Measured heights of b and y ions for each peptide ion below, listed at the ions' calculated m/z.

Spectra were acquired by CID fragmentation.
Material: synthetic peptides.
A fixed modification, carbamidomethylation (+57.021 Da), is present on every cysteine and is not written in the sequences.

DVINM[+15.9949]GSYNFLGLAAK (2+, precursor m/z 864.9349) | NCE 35
289.187 : 15 "y3"
328.187 : 3 "b3"
402.271 : 4 "y4"
442.230 : 4 "b4"
459.293 : 32 "y5"
570.806 : 1 "y11++"
572.377 : 22 "y6"
589.265 : 18 "b5"
644.324 : 9 "y12++"
646.286 : 5 "b6"
701.345 : 100 "y13++"
719.445 : 17 "y7"
733.319 : 9 "b7"
757.887 : 96 "y14++"
807.421 : 5 "y15++"
833.488 : 49 "y8"
896.382 : 5 "b8"
996.551 : 24 "y9"
1010.425 : 5 "b9"
1083.583 : 16 "y10"
1140.605 : 72 "y11"
1157.493 : 11 "b10"
1270.577 : 16 "b11"
1287.640 : 18 "y12"
1327.599 : 3 "b12"
1401.683 : 17 "y13"
1440.683 : 16 "b13"
1511.720 : 11 "b14"
1514.767 : 1 "y14"
1582.757 : 6 "b15"

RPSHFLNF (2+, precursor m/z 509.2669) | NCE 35
166.086 : 2 "y1"
254.161 : 9 "b2"
280.129 : 21 "y2"
313.164 : 12 "b5++"
341.193 : 1 "b3"
369.706 : 19 "b6++"
393.213 : 4 "y3"
426.727 : 100 "b7++"
478.252 : 22 "b4"
540.282 : 5 "y4"
625.320 : 19 "b5"
677.341 : 2 "y5"
738.405 : 55 "b6"
764.373 : 5 "y6"
852.448 : 2 "b7"

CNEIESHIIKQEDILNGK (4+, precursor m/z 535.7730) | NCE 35
204.134 : 3 "y2"
216.134 : 4 "y4++"
272.676 : 2 "y5++"
275.081 : 9 "b2"
318.177 : 7 "y3"
330.190 : 3 "y6++"
386.556 : 6 "y10+++"
394.711 : 5 "y7++"
404.123 : 16 "b3"
408.873 : 4 "b10+++"
424.250 : 2 "y11+++"
431.261 : 22 "y4"
435.674 : 24 "b7++"
451.559 : 9 "b11+++"
458.740 : 7 "y8++"
469.937 : 26 "y12+++"
492.216 : 11 "b8++"
494.573 : 13 "b12+++"
498.947 : 100 "y13+++"
517.208 : 51 "b4"
522.788 : 30 "y9++"
541.962 : 8 "y14+++"
544.345 : 12 "y5"
548.758 : 1 "b9++"
570.610 : 6 "b14+++"
579.330 : 18 "y10++"
579.656 : 83 "y15+++"
612.806 : 8 "b10++"
622.670 : 26 "y16+++"
635.872 : 34 "y11++"
646.250 : 9 "b5"
659.372 : 23 "y6"
660.685 : 29 "y17+++"
665.326 : 10 "b17+++"
676.835 : 7 "b11++"
704.401 : 12 "y12++"
733.282 : 5 "b6"
741.356 : 4 "b12++"
747.917 : 7 "y13++"
788.415 : 12 "y7"
798.870 : 3 "b13++"
812.439 : 11 "y14++"
855.412 : 3 "b14++"
868.981 : 7 "y15++"
870.341 : 6 "b7"
911.954 : 1 "b15++"
916.473 : 4 "y8"
933.502 : 2 "y16++"
1096.509 : 3 "b9"

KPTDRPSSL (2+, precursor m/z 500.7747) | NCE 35
219.134 : 1 "y2"
226.155 : 15 "b2"
391.711 : 3 "b7++"
403.219 : 7 "y4"
435.227 : 14 "b8++"
436.727 : 68 "y8++"
442.230 : 10 "b4"
559.320 : 17 "y5"
598.331 : 7 "b5"
674.347 : 12 "y6"
775.394 : 30 "y7"
872.447 : 100 "y8"

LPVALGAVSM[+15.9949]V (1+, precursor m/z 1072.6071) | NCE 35
352.154 : 4 "y3"
381.250 : 7 "b4"
451.222 : 2 "y4"
494.334 : 9 "b5"
522.259 : 2 "y5"
551.355 : 9 "b6"
579.281 : 12 "y6"
622.392 : 33 "b7"
692.365 : 23 "y7"
721.461 : 100 "b8"
763.402 : 22 "y8"
808.493 : 19 "b9"
862.470 : 9 "y9"
955.528 : 83 "b10"
959.523 : 4 "y10"

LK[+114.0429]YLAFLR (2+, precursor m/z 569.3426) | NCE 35
175.119 : 3 "y1"
253.658 : 1 "y4++"
288.203 : 7 "y2"
356.229 : 20 "b2"
425.745 : 1 "b6++"
435.271 : 13 "y3"
506.309 : 20 "y4"
512.801 : 33 "y7++"
519.293 : 19 "b3"
619.393 : 22 "y5"
632.377 : 10 "b4"
703.414 : 11 "b5"
782.456 : 100 "y6"
850.482 : 6 "b6"
963.566 : 6 "b7"
1024.594 : 2 "y7"

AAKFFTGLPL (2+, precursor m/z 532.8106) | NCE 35
229.155 : 53 "y2"
271.176 : 2 "b3"
399.260 : 3 "y4"
418.245 : 3 "b4"
418.737 : 2 "b8++"
461.773 : 2 "y8++"
467.263 : 13 "b9++"
497.292 : 7 "y9++"
500.308 : 7 "y5"
565.313 : 7 "b5"
666.361 : 7 "b6"
723.382 : 2 "b7"
794.445 : 4 "y7"
836.466 : 100 "b8"
922.540 : 3 "y8"

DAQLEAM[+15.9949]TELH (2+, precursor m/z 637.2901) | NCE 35
187.071 : 2 "b2"
269.161 : 7 "y2"
315.130 : 31 "b3"
398.203 : 10 "y3"
423.687 : 1 "y7++"
428.214 : 30 "b4"
480.229 : 2 "y8++"
499.251 : 24 "y4"
544.258 : 29 "y9++"
557.257 : 44 "b5"
579.777 : 8 "y10++"
628.294 : 7 "b6"
646.286 : 27 "y5"
717.324 : 93 "y6"
775.329 : 16 "b7"
846.366 : 100 "y7"
876.377 : 10 "b8"
959.450 : 70 "y8"
1005.419 : 5 "b9"
1087.509 : 2 "y9"
1118.503 : 8 "b10"

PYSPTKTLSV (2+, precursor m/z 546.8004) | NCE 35
205.118 : 12 "y2"
261.123 : 49 "b2"
318.202 : 2 "y3"
337.679 : 1 "b6++"
348.155 : 43 "b3"
373.226 : 2 "y7++"
416.742 : 4 "y8++"
419.250 : 2 "y4"
444.745 : 5 "b8++"
445.208 : 2 "b4"
488.261 : 21 "b9++"
498.274 : 3 "y9++"
648.393 : 2 "y6"
674.351 : 5 "b6"
745.445 : 56 "y7"
775.398 : 2 "b7"
832.477 : 100 "y8"
888.483 : 18 "b8"
975.515 : 4 "b9"
995.541 : 7 "y9"

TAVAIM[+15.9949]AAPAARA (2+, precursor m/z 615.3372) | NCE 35
246.156 : 7 "y2"
317.193 : 2 "y3"
343.198 : 9 "b4"
388.230 : 3 "y4"
444.242 : 9 "y9++"
456.282 : 9 "b5"
485.283 : 100 "y5"
529.295 : 9 "y11++"
556.320 : 30 "y6"
570.813 : 36 "b12++"
603.317 : 7 "b6"
627.357 : 22 "y7"
674.354 : 18 "b7"
745.391 : 56 "b8"
774.393 : 31 "y8"
842.444 : 2 "b9"
887.477 : 25 "y9"
913.481 : 2 "b10"
984.518 : 12 "b11"
1057.582 : 1 "y11"

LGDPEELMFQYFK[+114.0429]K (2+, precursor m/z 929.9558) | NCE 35
389.251 : 6 "y2"
512.235 : 3 "b5"
536.319 : 9 "y3"
553.279 : 3 "y7++"
641.278 : 11 "b6"
674.342 : 2 "y9++"
699.382 : 20 "y4"
754.362 : 18 "b7"
787.390 : 100 "y11++"
827.441 : 15 "y5"
844.903 : 10 "y12++"
856.903 : 5 "b13++"
873.414 : 13 "y13++"
885.402 : 20 "b8"
974.509 : 34 "y6"
1032.471 : 9 "b9"
1105.550 : 32 "y7"
1160.529 : 10 "b10"
1218.634 : 20 "y8"
1323.593 : 6 "b11"
1347.677 : 8 "y9"
1470.661 : 4 "b12"
1476.719 : 1 "y10"
1573.772 : 2 "y11"
1712.799 : 5 "b13"

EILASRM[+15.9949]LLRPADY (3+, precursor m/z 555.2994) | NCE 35
182.081 : 22 "y1"
243.134 : 7 "b2"
297.108 : 11 "y2"
409.215 : 30 "b7++"
465.198 : 44 "y4"
497.755 : 7 "y8++"
575.805 : 26 "y9++"
600.350 : 7 "b10++"
619.322 : 100 "y10++"
621.299 : 33 "y5"
654.840 : 78 "y11++"
711.382 : 52 "y12++"
734.383 : 33 "y6"
741.909 : 26 "b13++"
847.467 : 7 "y7"

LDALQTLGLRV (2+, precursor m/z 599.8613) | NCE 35
229.118 : 7 "b2"
274.187 : 19 "y2"
300.155 : 13 "b3"
387.271 : 8 "y3"
413.239 : 9 "b4"
444.293 : 49 "y4"
450.287 : 2 "y8++"
485.806 : 7 "y9++"
541.298 : 100 "b5"
543.319 : 2 "y10++"
557.377 : 17 "y5"
642.346 : 5 "b6"
658.425 : 32 "y6"
755.430 : 16 "b7"
786.483 : 37 "y7"
812.451 : 5 "b8"
899.567 : 7 "y8"
925.535 : 15 "b9"
970.604 : 9 "y9"

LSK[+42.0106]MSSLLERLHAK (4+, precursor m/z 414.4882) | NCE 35
147.113 : 1 "y1"
156.769 : 2 "y4+++"
201.123 : 4 "b2"
218.150 : 2 "y2"
251.638 : 3 "b4++"
289.512 : 13 "y7+++"
295.154 : 6 "b5++"
312.701 : 3 "y5++"
327.206 : 21 "y8+++"
338.670 : 1 "b6++"
355.209 : 2 "y3"
356.217 : 19 "y9+++"
371.229 : 27 "b3"
377.222 : 36 "y6++"
385.228 : 13 "y10+++"
395.212 : 2 "b7++"
396.553 : 14 "b10+++"
428.908 : 2 "y11+++"
433.764 : 100 "y7++"
434.248 : 44 "b11+++"
451.754 : 3 "b8++"
468.293 : 1 "y4"
479.934 : 7 "b12+++"
485.610 : 16 "y12+++"
490.306 : 47 "y8++"
502.269 : 18 "b4"
503.613 : 7 "b13+++"
514.620 : 15 "y13+++"
516.276 : 1 "b9++"
533.822 : 63 "y9++"
577.338 : 43 "y10++"
589.301 : 3 "b5"
642.858 : 2 "y11++"
676.333 : 11 "b6"
771.427 : 3 "y13++"
789.417 : 3 "b7"